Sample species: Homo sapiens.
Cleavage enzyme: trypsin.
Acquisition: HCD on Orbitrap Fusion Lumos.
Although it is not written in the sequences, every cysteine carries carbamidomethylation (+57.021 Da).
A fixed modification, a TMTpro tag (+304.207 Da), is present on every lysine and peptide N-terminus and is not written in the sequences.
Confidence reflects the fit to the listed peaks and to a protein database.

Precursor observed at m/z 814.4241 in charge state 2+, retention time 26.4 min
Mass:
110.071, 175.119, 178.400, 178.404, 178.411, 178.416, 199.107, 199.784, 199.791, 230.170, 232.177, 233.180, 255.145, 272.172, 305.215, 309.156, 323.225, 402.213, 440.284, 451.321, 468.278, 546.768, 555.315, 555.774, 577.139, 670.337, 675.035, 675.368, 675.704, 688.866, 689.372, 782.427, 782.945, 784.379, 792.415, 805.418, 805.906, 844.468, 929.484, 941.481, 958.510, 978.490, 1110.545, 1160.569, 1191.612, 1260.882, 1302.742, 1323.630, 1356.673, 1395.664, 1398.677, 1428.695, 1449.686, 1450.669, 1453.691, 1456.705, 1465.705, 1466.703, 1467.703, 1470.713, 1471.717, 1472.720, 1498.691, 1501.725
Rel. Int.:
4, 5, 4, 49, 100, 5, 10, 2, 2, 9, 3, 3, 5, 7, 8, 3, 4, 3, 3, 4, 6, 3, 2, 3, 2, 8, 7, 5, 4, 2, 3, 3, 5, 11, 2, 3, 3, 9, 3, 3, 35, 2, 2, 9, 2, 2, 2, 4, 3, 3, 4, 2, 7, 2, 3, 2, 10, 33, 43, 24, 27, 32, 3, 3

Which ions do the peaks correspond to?
y8 = 958.510 | b4 = 784.379 | y10 = 1160.569 | y7 = 844.468 | b3 = 670.337 | intact tag = 305.215 | y2 = 272.172 | b1 = 468.278 | y1 = 175.119 | y2-NH3 = 255.145 | a1 = 440.284 | parent-NH3++ = 805.906 | b9 = 1356.673 | y3-NH3 = 402.213 | parent-H2O++ = 805.418 | y8-NH3 = 941.481 | b7 = 1110.545 | b2 = 555.315

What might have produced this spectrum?
YSDNPQTVFPR - 0.99

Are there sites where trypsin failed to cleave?
No missed cleavages.